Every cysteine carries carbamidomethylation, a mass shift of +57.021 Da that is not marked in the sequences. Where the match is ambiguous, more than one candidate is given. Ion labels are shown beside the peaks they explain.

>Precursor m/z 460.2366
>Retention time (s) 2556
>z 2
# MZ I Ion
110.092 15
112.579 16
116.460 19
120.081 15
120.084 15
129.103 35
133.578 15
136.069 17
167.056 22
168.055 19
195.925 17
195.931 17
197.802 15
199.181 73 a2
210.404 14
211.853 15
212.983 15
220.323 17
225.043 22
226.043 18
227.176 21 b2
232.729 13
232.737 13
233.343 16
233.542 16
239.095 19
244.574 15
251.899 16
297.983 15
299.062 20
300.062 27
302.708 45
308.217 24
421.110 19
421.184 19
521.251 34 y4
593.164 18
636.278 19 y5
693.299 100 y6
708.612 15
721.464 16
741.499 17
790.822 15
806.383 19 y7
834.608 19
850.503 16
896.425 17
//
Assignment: LLGDVSCR (0.99)
Formula: C37H66N12O13S | Monoisotopic mass: 918.4593 Da | Error: -0.7 ppm | Share of listed intensity explained: 26% | From protein: G-protein coupled receptor 37-like 1 (GPR37L1, O60883) | Residues: 197-204 | Precursor neutral mass: 918.459 Da

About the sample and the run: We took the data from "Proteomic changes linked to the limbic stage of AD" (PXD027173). The material is from Homo sapiens. The sample: material: brain tissue, CA1 field of hippocampus; clinical group: Alzheimer's disease (Braak stage III-IV); extract: Fe(III)-IMAC phosphopeptide enrichment. Digestion of the proteins employed trypsin. MS instrument: Q Exactive HF | fragmentation: HCD.